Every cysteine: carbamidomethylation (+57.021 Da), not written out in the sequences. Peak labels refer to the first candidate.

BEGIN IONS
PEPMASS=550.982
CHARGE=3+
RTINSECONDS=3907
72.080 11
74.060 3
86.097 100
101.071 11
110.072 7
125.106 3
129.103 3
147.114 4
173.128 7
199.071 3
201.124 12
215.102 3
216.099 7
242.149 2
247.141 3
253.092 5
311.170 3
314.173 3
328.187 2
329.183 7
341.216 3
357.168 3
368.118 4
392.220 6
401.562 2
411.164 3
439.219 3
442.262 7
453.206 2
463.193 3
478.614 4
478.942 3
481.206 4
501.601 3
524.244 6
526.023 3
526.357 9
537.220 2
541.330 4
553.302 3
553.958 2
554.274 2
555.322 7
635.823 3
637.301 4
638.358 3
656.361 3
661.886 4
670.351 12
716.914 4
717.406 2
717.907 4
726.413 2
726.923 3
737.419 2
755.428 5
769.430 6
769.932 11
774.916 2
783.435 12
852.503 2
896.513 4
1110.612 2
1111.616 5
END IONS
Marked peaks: y1 (147.11) | y1++ (74.06) | y5 (555.32) | y6 (670.35) | y7 (783.44) | y7++ (392.22) | y8 (896.51) | y10 (1110.61) | y12++ (661.89) | y14++ (769.43) | b2 (201.12) | b3 (329.18) | b4 (442.26) | b5 (541.33) | b6 (656.36) | b7 (755.43) | y1-H2O (129.10) | y13-H2O++ (716.91) | y13-NH3++ (717.41) | b3-H2O (311.17) | b6-H2O (638.36) | b7-H2O (737.42) | a2 (173.13) | internal VD (215.10) | internal SQ (216.10) | internal QL (242.15) | internal VDV (314.17) | internal LVD (328.19) | internal QLV (341.22) | internal DGTH (411.16) | immonium V (72.08) | immonium L/I (86.10) | immonium Q (101.07) | immonium H (110.07) | y13-NH3++ iso1 (717.91)
Potential peptides:
* LSQLVDVILDGTHLK (secure, 99%)
Molecular formula: C74H127N19O23
Cleavages seen: 11 of 14
Protein: Flagellar brake protein (HU747_17620, A0ABR6VAR0)
Position in protein: 132-146
Protein's organism: Pseudomonas taiwanensis

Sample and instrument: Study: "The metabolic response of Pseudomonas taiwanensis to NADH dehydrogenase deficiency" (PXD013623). The sample under study is from Pseudomonas taiwanensis. The study tests whether the three respiratory-chain NADH dehydrogenases of the obligate aerobe Pseudomonas taiwanensis are essential, and how knocking out their genes affects physiology and metabolism. Proteomes of wild type and knockout strains were sampled at early, mid and late exponential growth. The sample: strain: VLB120; material: cells. Digestion of the proteins employed trypsin. Spectrometer: 6550 iFunnel Q-TOF LC/MS.